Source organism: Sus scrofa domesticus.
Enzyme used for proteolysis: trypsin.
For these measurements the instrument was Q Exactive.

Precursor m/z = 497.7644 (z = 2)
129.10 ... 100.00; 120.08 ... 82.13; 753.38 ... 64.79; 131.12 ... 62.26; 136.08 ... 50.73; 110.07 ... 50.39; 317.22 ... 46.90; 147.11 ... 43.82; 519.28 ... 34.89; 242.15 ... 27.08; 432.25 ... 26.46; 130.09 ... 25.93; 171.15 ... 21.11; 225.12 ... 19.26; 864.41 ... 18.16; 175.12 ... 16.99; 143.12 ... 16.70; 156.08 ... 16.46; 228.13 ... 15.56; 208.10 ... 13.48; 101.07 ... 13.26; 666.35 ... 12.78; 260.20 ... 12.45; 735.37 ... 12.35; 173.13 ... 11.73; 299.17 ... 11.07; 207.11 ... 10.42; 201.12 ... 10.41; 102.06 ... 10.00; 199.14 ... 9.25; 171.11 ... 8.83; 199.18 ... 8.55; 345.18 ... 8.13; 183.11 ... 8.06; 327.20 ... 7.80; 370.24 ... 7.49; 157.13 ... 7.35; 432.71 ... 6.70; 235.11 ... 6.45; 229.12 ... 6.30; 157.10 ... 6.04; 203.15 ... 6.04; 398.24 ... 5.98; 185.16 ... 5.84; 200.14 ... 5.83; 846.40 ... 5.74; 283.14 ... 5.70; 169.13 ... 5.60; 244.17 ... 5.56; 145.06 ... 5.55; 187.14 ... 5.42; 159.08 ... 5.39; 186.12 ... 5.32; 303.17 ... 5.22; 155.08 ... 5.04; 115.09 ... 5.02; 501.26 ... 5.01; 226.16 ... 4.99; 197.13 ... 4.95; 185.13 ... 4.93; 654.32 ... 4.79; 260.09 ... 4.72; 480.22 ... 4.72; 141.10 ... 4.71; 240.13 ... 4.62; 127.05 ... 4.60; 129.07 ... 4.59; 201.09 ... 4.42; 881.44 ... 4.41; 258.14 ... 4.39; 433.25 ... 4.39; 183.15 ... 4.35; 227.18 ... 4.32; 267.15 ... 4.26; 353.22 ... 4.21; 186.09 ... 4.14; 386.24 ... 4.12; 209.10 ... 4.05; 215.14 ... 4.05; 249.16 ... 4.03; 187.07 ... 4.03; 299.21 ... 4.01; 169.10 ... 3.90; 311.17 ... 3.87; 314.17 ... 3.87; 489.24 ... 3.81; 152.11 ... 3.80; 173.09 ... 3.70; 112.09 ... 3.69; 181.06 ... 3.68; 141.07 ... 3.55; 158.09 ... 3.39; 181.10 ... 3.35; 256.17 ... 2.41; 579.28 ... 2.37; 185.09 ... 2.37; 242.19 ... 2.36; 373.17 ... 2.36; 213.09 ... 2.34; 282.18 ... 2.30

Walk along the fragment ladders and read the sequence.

Given a precursor m/z of 497.7644 and a charge of 2+, the neutral mass equals 993.514 Da.

Series: y; read from: C-terminus; start: water plus a proton (19.018):
y1 147.11: +128.09 = K
y2 260.20: +113.09 = L/I
y3 317.22: +57.02 = G
y5 519.28: +202.06 = possibly A + M, or C + V, or D + S (order not shown)
y6 666.35: +147.07 = F
y7 753.38: +87.03 = S
y8 881.44: +128.06 = Q
Delta mass, final y ion to intact peptide (MH+): 113.08 = L/I

Result: LQSF<gap 202.06>GLK, incomplete where a mass is shown. L = Leu or Ile.

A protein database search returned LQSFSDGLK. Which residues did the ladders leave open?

- SD: calculated 202.059, observed 202.06
Total: 993.513 Da calculated, 993.514 Da from the precursor.

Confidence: 99%
Ion assignments: y1-H2O at 129.10, immonium F at 120.08, y7 at 753.38, y3 at 317.22, y1 at 147.11, y5 at 519.28, b2 at 242.15, y1-NH3 at 130.09, b2-NH3 at 225.12, y8-NH3 at 864.41, immonium Q at 101.07, y6 at 666.35, y2 at 260.20, y7-H2O at 735.37, y5-H2O at 501.26, int. SDG at 260.09, y8 at 881.44, y3-H2O at 299.21, b3-H2O at 311.17, y2-H2O at 242.19, int. SDGL at 373.17